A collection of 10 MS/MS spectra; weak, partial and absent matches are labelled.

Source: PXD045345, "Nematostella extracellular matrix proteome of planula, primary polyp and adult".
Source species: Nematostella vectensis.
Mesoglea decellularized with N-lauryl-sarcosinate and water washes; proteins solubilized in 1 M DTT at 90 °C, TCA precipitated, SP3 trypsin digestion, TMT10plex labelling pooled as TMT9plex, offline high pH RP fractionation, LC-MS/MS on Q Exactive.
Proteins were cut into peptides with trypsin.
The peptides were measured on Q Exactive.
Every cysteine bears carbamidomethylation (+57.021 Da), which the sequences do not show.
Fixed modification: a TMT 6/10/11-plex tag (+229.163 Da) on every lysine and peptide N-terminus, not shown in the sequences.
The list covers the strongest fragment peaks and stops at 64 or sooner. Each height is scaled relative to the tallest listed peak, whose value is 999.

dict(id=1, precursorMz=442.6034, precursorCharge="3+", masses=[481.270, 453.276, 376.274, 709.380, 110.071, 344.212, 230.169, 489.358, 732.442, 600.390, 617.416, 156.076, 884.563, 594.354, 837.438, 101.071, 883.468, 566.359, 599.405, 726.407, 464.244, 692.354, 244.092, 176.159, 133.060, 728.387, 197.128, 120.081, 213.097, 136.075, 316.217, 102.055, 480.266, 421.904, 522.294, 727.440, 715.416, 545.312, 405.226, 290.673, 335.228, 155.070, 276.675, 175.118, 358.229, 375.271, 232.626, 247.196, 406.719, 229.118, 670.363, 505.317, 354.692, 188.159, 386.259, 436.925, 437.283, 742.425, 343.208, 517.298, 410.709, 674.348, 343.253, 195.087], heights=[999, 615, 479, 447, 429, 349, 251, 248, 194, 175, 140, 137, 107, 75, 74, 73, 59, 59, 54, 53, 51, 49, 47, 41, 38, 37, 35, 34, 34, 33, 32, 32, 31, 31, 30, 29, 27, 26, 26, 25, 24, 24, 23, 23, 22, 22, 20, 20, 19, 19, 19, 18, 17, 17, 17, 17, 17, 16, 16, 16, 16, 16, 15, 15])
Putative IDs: {"NHIDQLK": "almost certain, 99%"}
Modified residues: only the fixed ones
Formula: C53[13C]8H102N14[15N]2O16
Mass error: +1.1 ppm
Matched intensity: 80%
Backbone bonds with an ion: 6 of 6
Organism: Nematostella vectensis
Neutral mass: 1324.788 Da
Ion assignments: 101.071 is Q immonium; 110.071 is H immonium; 229.118 is int ID; 230.169 is whole tag; 232.626 is b2-NH3++; 244.092 is int DQ; 316.217 is a1; 344.212 is b1; 376.274 is y1; 410.709 is b5-NH3++; 436.925 is precursor-NH3+++; 453.276 is a2; 464.244 is b2-NH3; 481.270 is b2; 489.358 is y2; 566.359 is a3; 594.354 is b3; 599.405 is y3-H2O; 600.390 is y3-NH3; 617.416 is y3; 692.354 is b4-NH3; 709.380 is b4; 715.416 is y4-NH3; 732.442 is y4; 837.438 is b5

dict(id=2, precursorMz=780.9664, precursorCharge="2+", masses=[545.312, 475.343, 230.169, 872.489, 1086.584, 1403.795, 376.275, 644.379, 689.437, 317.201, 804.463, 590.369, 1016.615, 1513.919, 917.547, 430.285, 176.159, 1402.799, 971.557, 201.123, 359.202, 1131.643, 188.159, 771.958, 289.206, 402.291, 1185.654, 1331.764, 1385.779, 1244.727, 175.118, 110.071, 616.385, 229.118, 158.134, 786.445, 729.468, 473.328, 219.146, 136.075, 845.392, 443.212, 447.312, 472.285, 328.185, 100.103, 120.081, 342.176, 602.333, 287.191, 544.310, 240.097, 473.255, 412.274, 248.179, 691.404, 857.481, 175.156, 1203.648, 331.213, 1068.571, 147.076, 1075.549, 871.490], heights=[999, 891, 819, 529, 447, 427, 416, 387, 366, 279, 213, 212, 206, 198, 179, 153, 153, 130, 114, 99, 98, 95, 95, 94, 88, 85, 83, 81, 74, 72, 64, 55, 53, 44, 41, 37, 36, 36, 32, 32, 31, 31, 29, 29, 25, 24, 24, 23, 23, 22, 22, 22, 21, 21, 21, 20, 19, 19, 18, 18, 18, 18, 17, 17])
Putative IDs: {"SLDVIDVDVK": "almost certain, 99%"}
Modified residues: only the fixed ones
Formula: C64[13C]8H123N13[15N]2O22
Mass error: +0.4 ppm
Matched intensity: 78%
Backbone bonds with an ion: 9 of 9
Organism: Nematostella vectensis
Neutral mass: 1559.918 Da
Ion assignments: 201.123 is int LD-CO; 229.118 is int LD; 230.169 is whole tag; 289.206 is a1; 317.201 is b1; 328.185 is int LDV; 376.275 is y1; 402.291 is a2; 412.274 is b2-H2O; 430.285 is b2; 443.212 is int DVID; 475.343 is y2; 545.312 is b3; 590.369 is y3; 616.385 is a4; 644.379 is b4; 689.437 is y4; 771.958 is precursor-H2O++; 804.463 is y5; 872.489 is b6; 917.547 is y6; 971.557 is b7; 1016.615 is y7; 1068.571 is b8-H2O; 1086.584 is b8; 1131.643 is y8; 1185.654 is b9; 1244.727 is y9

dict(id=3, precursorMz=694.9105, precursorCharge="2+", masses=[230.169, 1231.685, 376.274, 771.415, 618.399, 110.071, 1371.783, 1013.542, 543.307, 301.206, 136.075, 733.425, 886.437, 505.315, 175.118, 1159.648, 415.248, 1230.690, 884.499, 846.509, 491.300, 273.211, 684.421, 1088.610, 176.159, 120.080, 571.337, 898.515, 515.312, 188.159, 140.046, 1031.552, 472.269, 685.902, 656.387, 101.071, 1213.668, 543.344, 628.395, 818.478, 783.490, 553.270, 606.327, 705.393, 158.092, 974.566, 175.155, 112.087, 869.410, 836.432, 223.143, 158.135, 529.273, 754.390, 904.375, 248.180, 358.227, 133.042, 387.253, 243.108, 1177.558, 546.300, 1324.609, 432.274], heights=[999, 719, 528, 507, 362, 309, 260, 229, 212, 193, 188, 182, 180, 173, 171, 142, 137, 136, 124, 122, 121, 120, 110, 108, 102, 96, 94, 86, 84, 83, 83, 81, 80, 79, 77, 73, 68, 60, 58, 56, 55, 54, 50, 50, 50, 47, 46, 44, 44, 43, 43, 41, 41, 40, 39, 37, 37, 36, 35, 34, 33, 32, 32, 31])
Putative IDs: {"GANVLVDDK": "more likely than not, 70%", "AGNVLVDDK": "less likely, 30%"}
Neutral mass: 1387.806 Da
Ion assignments (best match): 230.169 is whole tag; 358.227 is b2; 376.274 is y1; 472.269 is b3; 491.300 is y2; 543.307 is y8-NH3++; 543.344 is a4; 571.337 is b4; 606.327 is y3; 684.421 is b5; 685.902 is precursor-H2O++; 705.393 is y4; 783.490 is b6; 818.478 is y5; 898.515 is b7; 1013.542 is b8

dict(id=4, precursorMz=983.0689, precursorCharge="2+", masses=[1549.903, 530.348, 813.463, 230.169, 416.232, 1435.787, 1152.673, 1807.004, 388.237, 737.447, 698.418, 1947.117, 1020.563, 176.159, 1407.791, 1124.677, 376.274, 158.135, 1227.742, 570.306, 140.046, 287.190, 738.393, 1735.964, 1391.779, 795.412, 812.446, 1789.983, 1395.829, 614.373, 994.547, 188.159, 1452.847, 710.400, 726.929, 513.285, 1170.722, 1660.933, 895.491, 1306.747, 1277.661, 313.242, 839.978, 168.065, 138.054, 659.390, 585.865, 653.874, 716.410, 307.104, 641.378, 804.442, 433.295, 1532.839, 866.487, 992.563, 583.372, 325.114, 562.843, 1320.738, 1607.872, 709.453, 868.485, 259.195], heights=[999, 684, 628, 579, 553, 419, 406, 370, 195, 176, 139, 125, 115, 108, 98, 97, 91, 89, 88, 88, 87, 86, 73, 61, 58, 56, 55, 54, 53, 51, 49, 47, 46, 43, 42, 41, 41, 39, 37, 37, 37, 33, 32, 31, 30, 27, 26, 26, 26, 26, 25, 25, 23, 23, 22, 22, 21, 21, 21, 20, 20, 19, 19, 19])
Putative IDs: {"GEPGPAGKPGEPGK": "almost certain, 99%"}
Modified residues: only the fixed ones
Formula: C79[13C]12H148N19[15N]3O25
Mass error: -3.4 ppm
Matched intensity: 79%
Backbone bonds with an ion: 12 of 13
Organism: Nematostella vectensis
Neutral mass: 1964.123 Da
Ion assignments: 230.169 is whole tag; 259.195 is a1; 287.190 is b1; 376.274 is y1; 388.237 is a2; 416.232 is b2; 433.295 is y2; 513.285 is b3; 530.348 is y3; 570.306 is b4; 583.372 is int PAGK; 585.865 is y7++; 614.373 is y8++; 641.378 is y4-H2O; 653.874 is b10++; 659.390 is y4; 698.418 is y10++; 710.400 is a6; 716.410 is y5; 726.929 is y11++; 737.447 is int PGPAGK; 738.393 is b6; 795.412 is b7; 813.463 is y6; 839.978 is y13++; 1124.677 is a8; 1152.673 is b8; 1170.722 is y7; 1227.742 is y8; 1306.747 is b10; 1395.829 is y10; 1407.791 is a11; 1435.787 is b11; 1452.847 is y11; 1532.839 is b12; 1549.903 is y12; 1660.933 is y13-H2O

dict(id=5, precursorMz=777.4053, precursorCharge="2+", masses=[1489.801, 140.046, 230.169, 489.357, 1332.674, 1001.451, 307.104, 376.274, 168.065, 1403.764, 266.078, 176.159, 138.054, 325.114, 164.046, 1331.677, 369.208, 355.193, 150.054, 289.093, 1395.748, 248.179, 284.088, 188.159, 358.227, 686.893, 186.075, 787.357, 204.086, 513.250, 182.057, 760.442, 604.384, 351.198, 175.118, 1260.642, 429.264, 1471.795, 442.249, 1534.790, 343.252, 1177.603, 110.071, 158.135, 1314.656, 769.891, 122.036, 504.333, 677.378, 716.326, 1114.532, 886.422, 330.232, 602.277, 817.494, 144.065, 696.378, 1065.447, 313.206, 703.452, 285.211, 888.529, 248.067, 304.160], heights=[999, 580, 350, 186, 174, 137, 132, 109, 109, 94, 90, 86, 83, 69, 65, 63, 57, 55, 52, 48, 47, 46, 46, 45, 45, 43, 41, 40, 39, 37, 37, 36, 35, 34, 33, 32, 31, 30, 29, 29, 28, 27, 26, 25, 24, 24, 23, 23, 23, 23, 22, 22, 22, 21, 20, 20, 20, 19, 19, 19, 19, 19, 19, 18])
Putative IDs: {"M[Oxidation]ECANVDLK": "highly likely, 90%"}
Modified residues: oxidation on M1
Formula: C59[13C]8H114N14[15N]2O21S2
Mass error: -2.2 ppm
Matched intensity: 22%
Backbone bonds with an ion: 7 of 8
Organism: Nematostella vectensis
Neutral mass: 1552.796 Da
Ion assignments: 230.169 is whole tag; 376.274 is y1; 442.249 is b2-CH4SO; 489.357 is y2; 602.277 is b3-CH4SO; 604.384 is y3; 703.452 is y4; 787.357 is b5-CH4SO; 817.494 is y5; 886.422 is b6-CH4SO; 888.529 is y6; 1001.451 is b7-CH4SO; 1065.447 is b7; 1114.532 is b8-CH4SO; 1177.603 is y8

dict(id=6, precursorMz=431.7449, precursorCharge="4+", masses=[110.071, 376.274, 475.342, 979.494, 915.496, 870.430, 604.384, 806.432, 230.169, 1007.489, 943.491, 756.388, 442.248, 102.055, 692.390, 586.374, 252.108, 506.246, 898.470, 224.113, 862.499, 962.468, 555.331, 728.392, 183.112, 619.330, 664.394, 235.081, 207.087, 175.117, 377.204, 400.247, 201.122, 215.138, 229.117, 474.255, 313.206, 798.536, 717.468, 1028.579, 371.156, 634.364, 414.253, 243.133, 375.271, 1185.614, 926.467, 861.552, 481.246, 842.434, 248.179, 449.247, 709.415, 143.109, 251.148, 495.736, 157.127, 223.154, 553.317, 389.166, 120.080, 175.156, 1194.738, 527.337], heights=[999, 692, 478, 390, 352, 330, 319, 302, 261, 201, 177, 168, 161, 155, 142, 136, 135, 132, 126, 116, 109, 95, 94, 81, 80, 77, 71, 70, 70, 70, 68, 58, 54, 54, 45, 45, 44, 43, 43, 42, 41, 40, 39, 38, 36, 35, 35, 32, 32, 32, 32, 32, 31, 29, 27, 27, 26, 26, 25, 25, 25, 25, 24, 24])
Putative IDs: {"M[Oxidation]ELHNHIEVK": "almost certain, 99%"}
Modified residues: oxidation on M1
Formula: C70[13C]8H128N18[15N]2O21S
Mass error: +0.7 ppm
Matched intensity: 77%
Backbone bonds with an ion: 9 of 9
Organism: Nematostella vectensis
Neutral mass: 1722.950 Da
Ion assignments: 102.055 is E immonium; 110.071 is H immonium; 201.122 is int EV-CO; 215.138 is int EL-CO; 223.154 is int LH-CO; 224.113 is int HN-CO; 229.117 is int EV; 230.169 is whole tag; 243.133 is int EL; 251.148 is int LH; 252.108 is int HN; 376.274 is y1; 377.204 is b1; 389.166 is int HNH; 442.248 is b2-CH4SO; 475.342 is y2; 495.736 is b6-NH3++; 506.246 is b2; 553.317 is y7++; 555.331 is b3-CH4SO; 586.374 is y3-H2O; 604.384 is y3; 619.330 is b3; 692.390 is b4-CH4SO; 717.468 is y4; 728.392 is a4; 756.388 is b4; 806.432 is b5-CH4SO; 842.434 is a5; 870.430 is b5; 943.491 is b6-CH4SO; 979.494 is a6; 1007.489 is b6; 1185.614 is b8-CH4SO

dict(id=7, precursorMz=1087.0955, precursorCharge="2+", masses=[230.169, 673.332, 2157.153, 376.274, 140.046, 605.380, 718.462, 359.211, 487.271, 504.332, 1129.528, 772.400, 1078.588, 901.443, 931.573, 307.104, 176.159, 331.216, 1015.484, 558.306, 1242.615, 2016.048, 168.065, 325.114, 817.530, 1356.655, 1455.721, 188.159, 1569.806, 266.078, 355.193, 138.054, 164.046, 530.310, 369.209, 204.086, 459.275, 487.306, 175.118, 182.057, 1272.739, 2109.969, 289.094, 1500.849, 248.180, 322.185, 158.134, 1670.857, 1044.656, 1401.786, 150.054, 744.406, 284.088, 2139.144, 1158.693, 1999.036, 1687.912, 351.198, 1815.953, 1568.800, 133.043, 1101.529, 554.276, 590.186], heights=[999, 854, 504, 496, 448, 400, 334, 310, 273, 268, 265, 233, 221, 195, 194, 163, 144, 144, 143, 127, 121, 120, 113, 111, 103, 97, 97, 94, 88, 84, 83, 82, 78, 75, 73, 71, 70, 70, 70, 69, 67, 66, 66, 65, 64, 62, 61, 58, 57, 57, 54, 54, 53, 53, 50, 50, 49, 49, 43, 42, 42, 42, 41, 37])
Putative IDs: {"EQADVENNINVLTQK": "almost certain, 99%"}
Modified residues: only the fixed ones
Formula: C87[13C]8H159N23[15N]2O32
Mass error: -1.3 ppm
Matched intensity: 67%
Backbone bonds with an ion: 14 of 14
Organism: Nematostella vectensis
Neutral mass: 2172.176 Da
Ion assignments: 230.169 is whole tag; 331.216 is a1; 359.211 is b1; 376.274 is y1; 459.275 is a2; 487.271 is b2; 487.306 is y2-NH3; 504.332 is y2; 530.310 is a3; 558.306 is b3; 605.380 is y3; 673.332 is b4; 718.462 is y4; 744.406 is a5; 772.400 is b5; 817.530 is y5; 901.443 is b6; 931.573 is y6; 1015.484 is b7; 1044.656 is y7; 1078.588 is precursor-NH3++; 1101.529 is a8; 1129.528 is b8; 1158.693 is y8; 1242.615 is b9; 1272.739 is y9; 1356.655 is b10; 1401.786 is y10; 1455.721 is b11; 1500.849 is y11; 1568.800 is b12

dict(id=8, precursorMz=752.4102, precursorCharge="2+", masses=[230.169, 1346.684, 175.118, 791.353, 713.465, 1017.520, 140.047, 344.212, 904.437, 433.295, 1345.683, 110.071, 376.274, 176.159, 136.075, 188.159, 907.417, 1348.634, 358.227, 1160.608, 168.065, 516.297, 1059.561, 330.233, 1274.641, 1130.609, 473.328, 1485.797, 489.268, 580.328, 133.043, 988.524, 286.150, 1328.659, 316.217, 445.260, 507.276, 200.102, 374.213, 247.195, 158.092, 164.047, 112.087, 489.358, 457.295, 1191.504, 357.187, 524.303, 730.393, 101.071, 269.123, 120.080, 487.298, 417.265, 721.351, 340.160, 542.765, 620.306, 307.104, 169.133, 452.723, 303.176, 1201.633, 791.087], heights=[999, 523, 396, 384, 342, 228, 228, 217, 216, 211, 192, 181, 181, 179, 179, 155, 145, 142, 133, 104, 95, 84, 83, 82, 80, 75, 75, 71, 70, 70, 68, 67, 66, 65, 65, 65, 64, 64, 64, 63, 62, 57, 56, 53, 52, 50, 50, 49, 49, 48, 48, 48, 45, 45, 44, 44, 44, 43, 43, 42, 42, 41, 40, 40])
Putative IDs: {"NTACDLLLAQR": "almost certain, 99%"}
Modified residues: only the fixed ones
Formula: C60[13C]4H111N18[15N]O20S
Mass error: -1.3 ppm
Matched intensity: 49%
Backbone bonds with an ion: 9 of 10
Organism: Nematostella vectensis
Neutral mass: 1502.806 Da
Ion assignments: 101.071 is Q immonium; 112.087 is R-NH3 immonium; 133.043 is C(cam) immonium; 158.092 is y1-NH3; 175.118 is y1; 230.169 is whole tag; 286.150 is y2-NH3; 303.176 is y2; 316.217 is a1; 344.212 is b1; 357.187 is y3-NH3; 374.213 is y3; 417.265 is a2; 445.260 is b2; 487.298 is y4; 516.297 is b3; 713.465 is y6; 791.353 is b5; 904.437 is b6; 988.524 is y8; 1017.520 is b7; 1059.561 is y9; 1130.609 is b8; 1160.608 is y10; 1201.633 is b9

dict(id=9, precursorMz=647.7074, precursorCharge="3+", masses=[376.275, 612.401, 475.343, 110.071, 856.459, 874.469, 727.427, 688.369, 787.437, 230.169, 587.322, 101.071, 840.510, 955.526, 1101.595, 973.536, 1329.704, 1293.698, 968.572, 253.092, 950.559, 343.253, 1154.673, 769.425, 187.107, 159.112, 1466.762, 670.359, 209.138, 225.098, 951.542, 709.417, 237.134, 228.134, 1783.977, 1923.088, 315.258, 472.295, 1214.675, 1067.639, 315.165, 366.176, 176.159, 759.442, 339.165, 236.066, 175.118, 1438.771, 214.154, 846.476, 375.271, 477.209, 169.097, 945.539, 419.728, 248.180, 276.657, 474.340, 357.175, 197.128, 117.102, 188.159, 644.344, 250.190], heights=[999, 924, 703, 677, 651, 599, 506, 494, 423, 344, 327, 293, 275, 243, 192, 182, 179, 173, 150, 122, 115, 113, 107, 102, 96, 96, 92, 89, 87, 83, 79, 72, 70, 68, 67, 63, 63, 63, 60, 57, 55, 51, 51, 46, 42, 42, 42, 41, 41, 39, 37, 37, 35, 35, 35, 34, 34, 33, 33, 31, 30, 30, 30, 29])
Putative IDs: {"IEDTVSVQLDHVK": "almost certain, 99%"}
Modified residues: only the fixed ones
Formula: C80[13C]8H147N19[15N]2O27
Mass error: +1.0 ppm
Matched intensity: 92%
Backbone bonds with an ion: 12 of 12
Organism: Nematostella vectensis
Neutral mass: 1940.100 Da
Ion assignments: 101.071 is Q immonium; 110.071 is H immonium; 159.112 is int VS-CO; 169.097 is int VS-H2O; 187.107 is int VS; 209.138 is int HV-CO; 225.098 is int DH-CO; 228.134 is int VQ; 230.169 is whole tag; 237.134 is int HV; 253.092 is int DH; 315.165 is int SVQ; 315.258 is a1; 343.253 is b1; 357.175 is int QLD; 366.176 is int LDH; 376.275 is y1; 472.295 is b2; 475.343 is y2; 587.322 is b3; 612.401 is y3; 670.359 is b4-H2O; 688.369 is b4; 709.417 is y4-H2O; 727.427 is y4; 759.442 is a5; 769.425 is b5-H2O; 787.437 is b5; 840.510 is y5; 846.476 is a6; 856.459 is b6-H2O; 874.469 is b6; 945.539 is a7; 950.559 is y6-H2O; 951.542 is y6-NH3; 955.526 is b7-H2O; 968.572 is y6; 973.536 is b7; 1067.639 is y7; 1101.595 is b8; 1154.673 is y8; 1214.675 is b9; 1329.704 is b10; 1438.771 is a11; 1466.762 is b11

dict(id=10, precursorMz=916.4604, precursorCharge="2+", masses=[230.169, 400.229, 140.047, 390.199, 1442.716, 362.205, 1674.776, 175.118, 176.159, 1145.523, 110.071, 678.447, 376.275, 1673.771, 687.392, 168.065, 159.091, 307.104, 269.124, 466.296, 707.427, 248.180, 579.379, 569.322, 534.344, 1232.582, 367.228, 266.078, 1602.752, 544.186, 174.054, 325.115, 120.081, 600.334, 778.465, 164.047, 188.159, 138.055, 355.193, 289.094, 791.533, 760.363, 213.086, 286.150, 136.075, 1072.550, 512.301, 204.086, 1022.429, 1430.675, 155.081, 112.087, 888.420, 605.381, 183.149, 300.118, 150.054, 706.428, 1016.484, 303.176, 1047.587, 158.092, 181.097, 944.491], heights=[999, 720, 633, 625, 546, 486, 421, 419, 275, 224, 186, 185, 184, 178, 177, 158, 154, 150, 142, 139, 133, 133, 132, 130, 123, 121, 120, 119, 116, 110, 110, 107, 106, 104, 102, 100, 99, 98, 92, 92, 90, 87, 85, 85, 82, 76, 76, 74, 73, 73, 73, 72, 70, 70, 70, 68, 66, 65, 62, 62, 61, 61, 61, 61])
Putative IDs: {"CPLCQQEWVVQR": "almost certain, 99%"}
Modified residues: only the fixed ones
Formula: C76[13C]4H127N22[15N]O22S2
Mass error: -0.5 ppm
Matched intensity: 42%
Backbone bonds with an ion: 9 of 11
Organism: Nematostella vectensis
Neutral mass: 1830.906 Da
Ion assignments: 112.087 is R-NH3 immonium; 158.092 is y1-NH3; 159.091 is W immonium; 175.118 is y1; 230.169 is whole tag; 286.150 is y2-NH3; 303.176 is y2; 362.205 is a1; 390.199 is b1; 600.334 is b3; 687.392 is y5; 760.363 is b4; 888.420 is b5; 944.491 is y7; 1016.484 is b6; 1072.550 is y8; 1145.523 is b7; 1232.582 is y9; 1430.675 is b9; 1442.716 is y11